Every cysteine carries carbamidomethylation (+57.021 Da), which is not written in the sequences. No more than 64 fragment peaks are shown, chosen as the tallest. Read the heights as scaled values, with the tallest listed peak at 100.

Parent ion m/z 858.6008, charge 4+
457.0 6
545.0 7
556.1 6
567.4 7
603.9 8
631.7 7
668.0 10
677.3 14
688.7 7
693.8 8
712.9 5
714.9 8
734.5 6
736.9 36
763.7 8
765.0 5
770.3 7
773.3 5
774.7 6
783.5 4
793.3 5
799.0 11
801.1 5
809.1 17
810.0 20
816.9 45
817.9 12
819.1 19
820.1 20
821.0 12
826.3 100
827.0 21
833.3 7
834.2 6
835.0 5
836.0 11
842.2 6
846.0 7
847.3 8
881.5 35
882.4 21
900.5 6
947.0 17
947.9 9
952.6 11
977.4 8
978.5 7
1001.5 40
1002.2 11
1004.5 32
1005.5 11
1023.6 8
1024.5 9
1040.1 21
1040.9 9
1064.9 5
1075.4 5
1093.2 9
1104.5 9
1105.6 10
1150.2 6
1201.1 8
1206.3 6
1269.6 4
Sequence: VPTEEEDGS(+79.97)SLEADMECPNQRPTESSDVDK
Match confidence: 40%
Runners-up: VPT(+79.97)EEEDGSSLEADMECPNQRPTESSDVDK, probability 35%; VPTEEEDGSS(+79.97)LEADMECPNQRPTESSDVDK, probability 25%
Same sequence; the site is what is uncertain.
From protein: Heat shock protein 105 kDa (Hsph1, Q61699)
Location: 501-530
Protein's organism: Mus musculus
Precursor neutral mass: 3430.374 Da
Marked peaks (first sequence): y9 = 977.4, y10(2+) = 567.4, y14(2+) = 816.9, y15(2+) = 881.5, y16(2+) = 947.0, y17(2+) = 1004.5, y18(2+) = 1040.1, y19(2+) = 1104.5, b9 = 1024.5, b15(2+) = 836.0, b16(2+) = 900.5, b15-H2O(2+) = 827.0, y19(3+) or y13(2+) = 736.9

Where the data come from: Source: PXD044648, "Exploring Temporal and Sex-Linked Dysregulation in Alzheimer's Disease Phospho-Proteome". Biological source: Mus musculus. Sample conditions: material: hippocampus; time: 9 months of age; extract: TiO2-enriched phosphopeptides. The proteins underwent trypsin digestion. The peptide ions were fragmented by CID; the mass spectrometer was LTQ Orbitrap Elite. Low-resolution MS/MS; allow 0.5 m/z on fragment masses.